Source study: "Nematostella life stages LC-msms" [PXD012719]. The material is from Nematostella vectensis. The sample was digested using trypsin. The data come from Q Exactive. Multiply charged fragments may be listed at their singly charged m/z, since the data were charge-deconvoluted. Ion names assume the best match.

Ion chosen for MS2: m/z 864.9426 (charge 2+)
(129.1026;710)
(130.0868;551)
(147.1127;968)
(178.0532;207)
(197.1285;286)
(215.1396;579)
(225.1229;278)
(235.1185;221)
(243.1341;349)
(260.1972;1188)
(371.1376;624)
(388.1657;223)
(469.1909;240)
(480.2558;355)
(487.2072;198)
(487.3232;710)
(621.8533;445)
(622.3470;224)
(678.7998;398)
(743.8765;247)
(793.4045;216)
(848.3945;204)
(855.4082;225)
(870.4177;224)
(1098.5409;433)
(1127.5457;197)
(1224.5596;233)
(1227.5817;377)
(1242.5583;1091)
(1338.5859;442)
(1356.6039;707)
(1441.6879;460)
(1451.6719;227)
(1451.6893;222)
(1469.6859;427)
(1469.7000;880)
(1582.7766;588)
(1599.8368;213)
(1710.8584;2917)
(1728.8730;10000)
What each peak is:
mz,ion
147.1127,y1
260.1972,y2
487.3232,y4
743.8765,y12(2+)
1599.8368,y13
243.1341,b2
487.2072,b4
1127.5457,b9
1242.5583,b10
1356.6039,b11
678.7998,b11(2+)
1469.6859,b12
1582.7766,b13
129.1026,y1-H2O
130.0868,y1-NH3
225.1229,b2-H2O
469.1909,b4-H2O
1224.5596,b10-H2O
1338.5859,b11-H2O
1451.6719,b12-H2O
215.1396,a2
1441.6879,a12
1728.8730,parent
Match: ELEDINREQDNILK
Certainty: 99%
Theoretical neutral mass: 1727.8690 Da | Precursor error: +1.0 ppm | Cleavages seen: 8 of 13 | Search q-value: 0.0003 | Protein match: Uncharacterized protein (NEMVEDRAFT_v1g218266, A7SVU4) | Position in protein: 124-137 | Protein's organism: Nematostella vectensis | Order taken from the database: E3-D4, I5-Q9